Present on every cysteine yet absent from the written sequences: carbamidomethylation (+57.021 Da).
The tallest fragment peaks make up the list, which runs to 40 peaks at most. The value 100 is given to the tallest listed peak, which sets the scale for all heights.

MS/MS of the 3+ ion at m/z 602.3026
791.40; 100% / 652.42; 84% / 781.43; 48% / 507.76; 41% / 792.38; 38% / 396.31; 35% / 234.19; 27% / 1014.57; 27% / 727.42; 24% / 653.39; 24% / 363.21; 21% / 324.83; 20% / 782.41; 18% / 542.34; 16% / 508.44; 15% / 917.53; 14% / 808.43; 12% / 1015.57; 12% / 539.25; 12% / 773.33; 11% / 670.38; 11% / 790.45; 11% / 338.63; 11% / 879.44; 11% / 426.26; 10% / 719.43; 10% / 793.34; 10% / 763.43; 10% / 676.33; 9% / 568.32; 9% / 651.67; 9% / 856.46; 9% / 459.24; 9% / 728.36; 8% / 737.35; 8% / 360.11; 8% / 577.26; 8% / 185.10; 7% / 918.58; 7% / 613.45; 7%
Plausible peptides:
1) R[+10.0083]GEEGHDPK[+8.0142]EPEQLR[+10.0083] [99%]
Modifications: a heavy SILAC label on R1, a heavy SILAC label on K9 and a heavy SILAC label on R15 | Formula: C55[13C]18H117N15[15N]10O27 | Precursor error: +0.1 ppm | Share of listed intensity explained: 65% | Backbone bonds with an ion: 8 of 14 | Source protein: Heterogeneous nuclear ribonucleoprotein A3 (HNRNPA3, P51991) | Protein positions: 21-35 | Neutral mass: 1803.886 Da | Order taken from the database: R1-G5, P11-E12, Q13-L14
Identified fragments: y1 (185.10), b6++ (338.63), b7++ (396.31), y3 (426.26), y7++ (459.24), y8++ (507.76), b5 (539.25), b10-H2O++ (568.32), b10++ (577.26), y5 (652.42), y5 isotope (653.39), b6 (676.33), y6-H2O (763.43), b7-H2O (773.33), y6 (781.43), y6 isotope (782.41), y13++ or b7 (791.40), y7 (917.53), y7 isotope (918.58), y8 (1014.57), y8 isotope (1015.57)

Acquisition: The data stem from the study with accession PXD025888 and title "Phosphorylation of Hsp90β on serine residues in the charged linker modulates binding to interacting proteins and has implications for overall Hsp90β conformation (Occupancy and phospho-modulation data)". Origin (species): Homo sapiens. Run on Orbitrap Fusion. Low-resolution MS/MS; allow 0.5 m/z on fragment masses.